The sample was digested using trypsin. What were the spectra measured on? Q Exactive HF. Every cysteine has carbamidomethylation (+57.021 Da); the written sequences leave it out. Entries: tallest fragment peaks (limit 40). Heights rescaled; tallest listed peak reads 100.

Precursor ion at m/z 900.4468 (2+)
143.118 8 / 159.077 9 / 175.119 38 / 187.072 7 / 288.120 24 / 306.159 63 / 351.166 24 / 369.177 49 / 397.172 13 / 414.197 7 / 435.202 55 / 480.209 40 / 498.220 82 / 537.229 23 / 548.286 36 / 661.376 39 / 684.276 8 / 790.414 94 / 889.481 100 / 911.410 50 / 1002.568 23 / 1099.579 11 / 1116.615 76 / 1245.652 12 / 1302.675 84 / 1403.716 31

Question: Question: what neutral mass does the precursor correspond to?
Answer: In daltons, 1798.879, from (m/z − 1.00728) × 2.

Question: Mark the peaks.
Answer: 175.12 y1, 306.16 y2, 435.20 y3, 548.29 y4, 661.38 y5, 790.41 y6, 889.48 y7, 1002.57 y8, 1116.62 y9, 1245.65 y10, 1302.68 y11, 1403.72 y12, 397.17 b4, 498.22 b5, 911.41 b9, 1099.58 y9-NH3, 480.21 b5-H2O, 537.23 b6-H2O, 369.18 a4, 159.08 int(TG), 187.07 int(GE), 288.12 int(TGE), 414.20 int(GENL)

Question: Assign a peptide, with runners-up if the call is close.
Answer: [-17.0265]-QDGLTGENLVELLEMR
Confidence: very high